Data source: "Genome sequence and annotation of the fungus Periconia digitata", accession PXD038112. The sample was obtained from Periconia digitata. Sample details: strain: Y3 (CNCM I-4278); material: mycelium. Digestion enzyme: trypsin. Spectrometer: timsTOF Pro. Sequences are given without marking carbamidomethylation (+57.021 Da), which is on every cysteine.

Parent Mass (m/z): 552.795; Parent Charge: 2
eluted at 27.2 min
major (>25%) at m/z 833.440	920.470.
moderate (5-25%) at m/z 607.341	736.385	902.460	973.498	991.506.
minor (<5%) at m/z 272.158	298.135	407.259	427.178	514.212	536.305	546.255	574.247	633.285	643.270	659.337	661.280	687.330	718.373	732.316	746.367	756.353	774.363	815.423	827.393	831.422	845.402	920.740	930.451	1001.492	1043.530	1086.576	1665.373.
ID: LASPEAEFLK - 99%
Elemental formula: C51H81N11O16; Matched intensity: 88%; Bonds covered: 8 of 9; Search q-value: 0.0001; Organism: Periconia digitata; Peptide ends: one end was not made by the enzyme
Assigned peaks:
272.158  b3
407.259  y3
427.178  internal-PEAE
536.305  y4
574.247  internal-PEAEF
607.341  y5
687.330  internal-PEAEFL
718.373  y6-H2O
736.385  y6
815.423  y7-H2O
827.393  b8-H2O
833.440  y7
845.402  b8
902.460  y8-H2O
920.470  y8
973.498  y9-H2O
991.506  y9